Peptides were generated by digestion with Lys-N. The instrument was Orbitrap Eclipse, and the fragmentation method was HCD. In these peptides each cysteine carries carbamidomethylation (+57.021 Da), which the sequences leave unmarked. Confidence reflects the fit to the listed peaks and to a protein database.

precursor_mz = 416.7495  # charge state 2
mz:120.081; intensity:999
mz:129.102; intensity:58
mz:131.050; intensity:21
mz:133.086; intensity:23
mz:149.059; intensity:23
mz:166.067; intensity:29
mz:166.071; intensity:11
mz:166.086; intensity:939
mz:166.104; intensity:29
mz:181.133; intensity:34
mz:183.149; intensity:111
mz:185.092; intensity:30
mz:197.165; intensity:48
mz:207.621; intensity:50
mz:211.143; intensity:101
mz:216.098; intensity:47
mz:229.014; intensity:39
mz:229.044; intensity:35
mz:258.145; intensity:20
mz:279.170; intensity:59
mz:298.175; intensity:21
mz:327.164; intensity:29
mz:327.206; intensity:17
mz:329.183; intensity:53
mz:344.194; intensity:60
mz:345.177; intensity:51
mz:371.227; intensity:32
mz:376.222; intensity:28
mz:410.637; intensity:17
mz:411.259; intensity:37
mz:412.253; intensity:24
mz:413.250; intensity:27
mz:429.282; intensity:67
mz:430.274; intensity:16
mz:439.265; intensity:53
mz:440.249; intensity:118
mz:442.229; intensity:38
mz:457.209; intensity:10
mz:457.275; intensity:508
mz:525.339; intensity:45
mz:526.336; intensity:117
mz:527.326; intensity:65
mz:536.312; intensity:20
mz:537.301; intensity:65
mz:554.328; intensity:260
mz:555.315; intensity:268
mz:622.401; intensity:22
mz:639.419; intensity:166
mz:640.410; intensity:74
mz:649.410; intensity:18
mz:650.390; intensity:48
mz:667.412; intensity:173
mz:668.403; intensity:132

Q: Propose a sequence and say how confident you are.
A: KTNLPIF
Estimated probability: 85%
Competing matches: TNKLPIF - 10%

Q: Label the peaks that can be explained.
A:
Imm-F: 120.08
y1: 166.09
internal-LP-CO: 183.15
internal-LP: 211.14
internal-TN: 216.10
y2: 279.17
b3-NH3: 327.16
internal-TNL: 329.18
b3: 344.19
y3: 376.22
a4: 429.28
b4-H2O: 439.27
b4-NH3: 440.25
b4: 457.28
a5: 526.34
b5-NH3: 537.30
b5: 554.33
a6: 639.42
b6-NH3: 650.39
b6: 667.41